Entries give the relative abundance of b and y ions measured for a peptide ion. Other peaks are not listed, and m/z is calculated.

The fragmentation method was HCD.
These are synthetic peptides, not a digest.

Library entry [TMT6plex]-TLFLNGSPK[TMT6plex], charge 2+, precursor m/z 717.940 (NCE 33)
m=331.218 i=46 <b1>
m=376.276 i=15 <y1>
m=444.302 i=55 <b2>
m=473.328 i=100 <y2>
m=560.361 i=15 <y3>
m=591.370 i=59 <b3>
m=617.382 i=38 <y4>
m=704.454 i=41 <b4>
m=731.425 i=53 <y5>
m=818.497 i=21 <b5>
m=844.509 i=32 <y6>
m=875.519 i=10 <b6>
m=962.551 i=30 <b7>
m=991.577 i=25 <y7>
m=1059.604 i=2 <b8>
m=1104.661 i=16 <y8>

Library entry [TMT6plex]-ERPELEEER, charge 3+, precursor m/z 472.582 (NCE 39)
m=175.119 i=100 <y1>
m=258.161 i=34 <b2²⁺>
m=304.162 i=97 <y2>
m=306.687 i=3 <b3²⁺>
m=359.213 i=15 <b1>
m=371.208 i=39 <b4²⁺>
m=427.750 i=20 <b5²⁺>
m=433.204 i=36 <y3>
m=451.217 i=7 <y7²⁺>
m=492.272 i=65 <b6²⁺>
m=515.314 i=4 <b2>
m=529.267 i=11 <y8²⁺>
m=556.793 i=92 <b7²⁺>
m=562.247 i=51 <y4>
m=621.314 i=38 <b8²⁺>
m=675.331 i=42 <y5>
m=741.409 i=2 <b4>
m=804.373 i=9 <y6>
m=901.426 i=27 <y7>
m=983.536 i=3 <b6>
m=1112.578 i=2 <b7>

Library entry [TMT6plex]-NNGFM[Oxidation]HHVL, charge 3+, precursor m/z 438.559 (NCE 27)
m=132.102 i=17 <y1>
m=231.170 i=13 <y2>
m=253.148 i=3 <y4²⁺>
m=326.665 i=5 <y5²⁺>
m=344.213 i=27 <b1>
m=368.229 i=14 <y3>
m=400.200 i=5 <y6²⁺>
m=428.710 i=5 <y7²⁺>
m=458.256 i=23 <b2>
m=473.724 i=12 <b6²⁺>
m=505.288 i=16 <y4>
m=515.278 i=83 <b3>
m=542.253 i=100 <b7²⁺>
m=591.787 i=19 <b8²⁺>
m=652.324 i=19 <y5>
m=662.346 i=18 <b4>
m=799.392 i=3 <y6>
m=809.381 i=6 <b5>
m=856.413 i=1 <y7>
m=946.440 i=11 <b6>

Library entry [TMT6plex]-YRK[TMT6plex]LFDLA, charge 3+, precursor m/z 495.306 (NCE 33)
m=203.139 i=50 <y2>
m=641.390 i=100 <b6²⁺>

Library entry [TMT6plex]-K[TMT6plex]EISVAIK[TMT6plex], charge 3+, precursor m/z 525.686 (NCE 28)
m=294.218 i=12 <b1²⁺>
m=358.739 i=100 <b2²⁺>
m=376.276 i=80 <y1>
m=415.281 i=59 <b3²⁺>
m=458.797 i=73 <b4²⁺>
m=489.360 i=46 <y2>
m=508.331 i=39 <b5²⁺>
m=543.850 i=90 <b6²⁺>
m=560.397 i=64 <y3>
m=600.392 i=24 <b7²⁺>
m=659.465 i=24 <y4>
m=716.471 i=9 <b2>
m=746.497 i=48 <y5>
m=859.581 i=11 <y6>
m=916.587 i=12 <b4>
m=988.624 i=11 <y7>
m=1086.692 i=8 <b6>

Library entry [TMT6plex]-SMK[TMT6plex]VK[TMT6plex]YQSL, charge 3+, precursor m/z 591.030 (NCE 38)
m=132.102 i=22 <y1>
m=219.134 i=33 <y2>
m=317.202 i=67 <b1>
m=403.254 i=67 <b3²⁺>
m=448.243 i=33 <b2>
m=452.788 i=44 <b4²⁺>
m=631.417 i=44 <b5²⁺>
m=662.424 i=56 <y7²⁺>
m=727.944 i=100 <y8²⁺>
m=776.978 i=22 <b7²⁺>
m=805.501 i=44 <b3>
m=867.514 i=78 <y5>
m=966.582 i=44 <y6>

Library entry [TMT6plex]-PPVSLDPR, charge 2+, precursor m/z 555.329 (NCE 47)
m=175.119 i=63 <y1>
m=272.172 i=100 <y2>
m=327.223 i=2 <b1>
m=523.344 i=3 <b3>
m=610.376 i=5 <b4>
m=838.487 i=3 <b6>

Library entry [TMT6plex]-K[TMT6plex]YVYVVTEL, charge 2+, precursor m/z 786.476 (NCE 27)
m=261.145 i=3 <y2>
m=362.192 i=10 <y3>
m=461.261 i=4 <y4>
m=506.815 i=15 <b4²⁺>
m=556.349 i=47 <b5²⁺>
m=605.884 i=100 <b6²⁺>
m=656.407 i=74 <b7²⁺>
m=720.929 i=98 <b8²⁺>
m=849.560 i=4 <b3>
m=1012.623 i=5 <b4>
m=1111.692 i=12 <b5>
m=1210.760 i=15 <b6>
m=1311.808 i=4 <b7>

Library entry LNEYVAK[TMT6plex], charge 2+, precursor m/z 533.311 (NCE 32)
m=228.134 i=33 <b2>
m=357.177 i=30 <b3>
m=376.276 i=28 <y1>
m=447.313 i=100 <y2>
m=520.240 i=5 <b4>
m=546.381 i=70 <y3>
m=619.309 i=1 <b5>
m=709.445 i=37 <y4>
m=838.487 i=24 <y5>
m=952.530 i=3 <y6>

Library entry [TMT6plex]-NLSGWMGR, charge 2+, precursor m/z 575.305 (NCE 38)
m=175.119 i=88 <y1>
m=232.140 i=15 <y2>
m=344.213 i=65 <b1>
m=363.181 i=15 <y3>
m=457.297 i=31 <b2>
m=544.329 i=31 <b3>
m=549.260 i=7 <y4>
m=601.351 i=100 <b4>
m=606.282 i=21 <y5>
m=693.314 i=40 <y6>
m=787.430 i=86 <b5>
m=806.398 i=37 <y7>
m=918.471 i=22 <b6>